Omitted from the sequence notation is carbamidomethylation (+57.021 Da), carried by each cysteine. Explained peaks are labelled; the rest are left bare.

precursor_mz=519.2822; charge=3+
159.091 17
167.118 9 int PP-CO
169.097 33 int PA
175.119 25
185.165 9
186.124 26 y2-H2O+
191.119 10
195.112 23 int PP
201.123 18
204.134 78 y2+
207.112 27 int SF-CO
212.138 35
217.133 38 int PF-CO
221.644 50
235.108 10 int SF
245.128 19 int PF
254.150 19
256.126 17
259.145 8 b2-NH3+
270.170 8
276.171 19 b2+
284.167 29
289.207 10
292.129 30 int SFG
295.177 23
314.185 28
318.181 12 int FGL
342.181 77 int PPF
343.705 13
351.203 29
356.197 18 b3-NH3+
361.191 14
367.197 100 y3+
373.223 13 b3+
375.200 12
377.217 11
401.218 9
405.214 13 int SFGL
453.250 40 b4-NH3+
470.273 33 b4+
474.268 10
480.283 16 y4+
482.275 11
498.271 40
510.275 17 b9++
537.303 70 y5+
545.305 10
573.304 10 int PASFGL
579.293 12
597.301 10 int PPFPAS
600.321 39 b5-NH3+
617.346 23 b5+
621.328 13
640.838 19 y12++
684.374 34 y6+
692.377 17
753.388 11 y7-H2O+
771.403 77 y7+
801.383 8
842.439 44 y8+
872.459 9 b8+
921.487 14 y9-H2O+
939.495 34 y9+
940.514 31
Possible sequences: {"FKPPFPASFGLYGK": "99%"}
Molecular formula: C79H110N16O17 | Theoretical neutral mass: 1554.8235 Da | Precursor mass error: +0.8 ppm | Intensity explained: 66% | Bond coverage: 11 of 13

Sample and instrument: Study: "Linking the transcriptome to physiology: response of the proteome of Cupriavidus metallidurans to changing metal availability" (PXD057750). Sample: Cupriavidus metallidurans CH34. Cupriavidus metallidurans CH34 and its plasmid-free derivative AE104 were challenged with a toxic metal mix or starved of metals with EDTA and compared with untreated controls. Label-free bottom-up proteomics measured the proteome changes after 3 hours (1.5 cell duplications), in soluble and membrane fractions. Sample conditions: medium: Tris-buffered mineral salt medium with sodium gluconate. Cleaved with trypsin. Which instrument and fragmentation? Orbitrap Exploris 480 and HCD.